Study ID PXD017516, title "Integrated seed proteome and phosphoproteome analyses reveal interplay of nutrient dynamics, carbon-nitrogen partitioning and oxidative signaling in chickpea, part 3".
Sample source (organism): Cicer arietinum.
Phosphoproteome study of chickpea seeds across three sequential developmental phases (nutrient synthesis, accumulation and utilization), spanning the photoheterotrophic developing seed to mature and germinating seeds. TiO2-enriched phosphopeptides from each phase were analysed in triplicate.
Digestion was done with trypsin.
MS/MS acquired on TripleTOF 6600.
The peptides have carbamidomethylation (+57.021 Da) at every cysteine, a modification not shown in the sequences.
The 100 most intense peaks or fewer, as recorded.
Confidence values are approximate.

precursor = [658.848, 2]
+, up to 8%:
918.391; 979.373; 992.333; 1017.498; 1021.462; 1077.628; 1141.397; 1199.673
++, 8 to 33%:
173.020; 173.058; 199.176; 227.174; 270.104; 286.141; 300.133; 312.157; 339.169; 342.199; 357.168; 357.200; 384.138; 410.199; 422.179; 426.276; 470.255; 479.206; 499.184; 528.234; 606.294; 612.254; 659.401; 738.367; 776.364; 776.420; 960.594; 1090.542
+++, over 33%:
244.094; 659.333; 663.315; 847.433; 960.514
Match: DGALLAIGALCDK
Assignment confidence: 0.99
Other contenders: none
Modifications: only the fixed ones; Elemental formula: C56H97N15O19S; Calculated mass: 1315.6806 Da; Bonds covered: 7 of 12; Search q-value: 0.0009; Measured neutral mass: 1315.681 Da; Order not shown by the fragments: D1-G2, A6-I7, A9-L10, C11-K13
Assigned peaks:
- 173.058: b2
- 227.174: internal-LL
- 244.094: b3
- 339.169: b4-18
- 422.179: y3
- 470.255: b5
- 606.294: y5
- 663.315: y6
- 847.433: y8
- 960.514: y9